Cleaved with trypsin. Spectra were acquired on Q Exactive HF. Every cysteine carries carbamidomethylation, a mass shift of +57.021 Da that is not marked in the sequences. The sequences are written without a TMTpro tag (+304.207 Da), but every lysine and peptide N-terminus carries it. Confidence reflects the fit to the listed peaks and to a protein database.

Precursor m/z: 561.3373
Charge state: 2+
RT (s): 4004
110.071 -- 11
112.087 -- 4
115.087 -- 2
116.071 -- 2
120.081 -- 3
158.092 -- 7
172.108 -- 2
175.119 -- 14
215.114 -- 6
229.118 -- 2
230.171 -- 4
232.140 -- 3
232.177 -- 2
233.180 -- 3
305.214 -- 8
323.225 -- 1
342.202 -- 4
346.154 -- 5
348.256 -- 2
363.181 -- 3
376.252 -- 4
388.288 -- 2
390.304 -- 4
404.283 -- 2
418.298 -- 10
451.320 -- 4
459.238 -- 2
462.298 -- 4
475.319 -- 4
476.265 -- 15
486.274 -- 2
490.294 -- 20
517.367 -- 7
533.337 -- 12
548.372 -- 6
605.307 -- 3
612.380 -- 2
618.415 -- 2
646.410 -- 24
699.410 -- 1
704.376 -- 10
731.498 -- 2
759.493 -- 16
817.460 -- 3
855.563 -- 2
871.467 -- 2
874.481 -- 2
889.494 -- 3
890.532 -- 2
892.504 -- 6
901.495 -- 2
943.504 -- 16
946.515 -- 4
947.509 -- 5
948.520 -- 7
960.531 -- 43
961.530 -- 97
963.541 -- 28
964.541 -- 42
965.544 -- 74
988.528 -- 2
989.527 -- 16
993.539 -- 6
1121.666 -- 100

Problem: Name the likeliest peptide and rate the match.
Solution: IVELMGR, 99%

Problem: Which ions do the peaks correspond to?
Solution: 1121.67 is prec; 646.41 is b3; 759.49 is b4; 476.27 is y4; 175.12 is y1; 418.30 is b1; 704.38 is y6; 305.21 is tag ion; 517.37 is b2; 158.09 is y1-NH3; 215.11 is y2-NH3; 346.15 is y3-NH3; 390.30 is a1; 112.09 is Imm-R-NH3; 232.14 is y2; 605.31 is y5; 363.18 is y3; 890.53 is b5; 731.50 is a4; 459.24 is y4-NH3; 618.42 is a3

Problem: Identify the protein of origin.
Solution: Glycerol-3-phosphate dehydrogenase, mitochondrial (Gpd2, P35571), residues 573 to 579.

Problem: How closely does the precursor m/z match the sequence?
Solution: That is an error of +0.1 ppm, since the calculated m/z is 561.3372.